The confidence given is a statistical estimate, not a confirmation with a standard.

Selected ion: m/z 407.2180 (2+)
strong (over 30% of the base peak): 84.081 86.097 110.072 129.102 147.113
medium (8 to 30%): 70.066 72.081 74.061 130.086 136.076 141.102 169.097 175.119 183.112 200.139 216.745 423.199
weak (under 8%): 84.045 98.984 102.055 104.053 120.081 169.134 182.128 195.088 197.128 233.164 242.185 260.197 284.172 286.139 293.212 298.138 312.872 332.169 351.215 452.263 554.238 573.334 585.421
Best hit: HGVEMLK, 0.98
Monoisotopic mass: 812.4215 Da
Error: -0.0 ppm
Cleavages seen: 4 of 6
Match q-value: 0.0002
Protein's organism: Mus musculus
Peak labels: 72.081 = imm. V; 84.045 = imm. E-H2O; 84.081 = imm. K-NH3; 86.097 = imm. L/I; 102.055 = imm. E; 104.053 = imm. M; 110.072 = imm. H; 129.102 = y1-H2O; 130.086 = y1-NH3; 147.113 = y1; 195.088 = b2; 242.185 = y2-H2O; 260.197 = y2; 286.139 = internal GVE; 423.199 = b4; 554.238 = b5

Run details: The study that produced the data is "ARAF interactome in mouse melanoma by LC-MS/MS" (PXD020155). organism=Mus musculus. The digest was prepared with trypsin. For these measurements the instrument was Q Exactive HF-X and fragmentation was done by HCD.